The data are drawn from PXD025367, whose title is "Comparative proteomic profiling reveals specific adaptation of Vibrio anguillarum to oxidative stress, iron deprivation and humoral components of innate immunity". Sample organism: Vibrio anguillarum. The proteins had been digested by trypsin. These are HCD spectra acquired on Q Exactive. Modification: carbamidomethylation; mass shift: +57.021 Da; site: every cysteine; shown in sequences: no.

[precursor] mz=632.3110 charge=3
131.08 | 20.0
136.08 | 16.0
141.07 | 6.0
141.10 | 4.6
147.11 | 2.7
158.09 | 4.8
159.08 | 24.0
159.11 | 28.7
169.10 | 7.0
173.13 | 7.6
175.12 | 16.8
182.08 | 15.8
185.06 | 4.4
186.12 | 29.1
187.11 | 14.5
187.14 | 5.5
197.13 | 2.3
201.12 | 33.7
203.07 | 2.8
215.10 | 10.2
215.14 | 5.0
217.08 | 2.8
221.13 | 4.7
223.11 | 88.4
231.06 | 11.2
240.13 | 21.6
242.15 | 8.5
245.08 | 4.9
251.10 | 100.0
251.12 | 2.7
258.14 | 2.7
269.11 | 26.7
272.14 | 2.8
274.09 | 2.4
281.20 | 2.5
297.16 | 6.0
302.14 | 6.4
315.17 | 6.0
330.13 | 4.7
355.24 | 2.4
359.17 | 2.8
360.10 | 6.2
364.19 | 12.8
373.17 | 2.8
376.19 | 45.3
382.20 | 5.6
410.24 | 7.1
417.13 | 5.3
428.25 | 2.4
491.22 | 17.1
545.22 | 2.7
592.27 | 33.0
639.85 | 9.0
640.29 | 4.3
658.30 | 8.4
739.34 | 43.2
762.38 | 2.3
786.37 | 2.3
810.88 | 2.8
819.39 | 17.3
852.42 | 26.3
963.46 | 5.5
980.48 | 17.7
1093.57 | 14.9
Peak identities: 175.12 y1 | 376.19 y3 | 491.22 y4 | 592.27 y5 | 739.34 y6 | 852.42 y7 | 980.48 y8 | 1093.57 y9 | 639.85 y11²⁺ | 819.39 y14²⁺ | 159.08 b2 | 258.14 b3 | 373.17 b4 | 158.09 y1-NH3 | 272.14 y2-NH3 | 359.17 y3-NH3 | 963.46 y8-NH3 | 810.88 y14-NH3²⁺ | 141.07 b2-H2O | 240.13 b3-H2O | 131.08 a2 | 297.16 EGK-H2O internal | 302.14 SVD internal | 315.17 EGK internal | 330.13 VDD internal | 355.24 LQI internal | 360.10 DDE internal | 417.13 DDEG internal | 428.25 EGKL internal
Candidate sequences:
#1 ASVDDEGKLQIFTDSNR, probability 0.99
Modified residues: none; Molecular formula: C79H127N23O31; Share of listed intensity explained: 43%; Backbone bonds with an ion: 12 of 16; Measured neutral mass: 1893.911 Da; Residues whose order the peaks leave open: A1-S2, D5-E6, G7-K8, S15-N16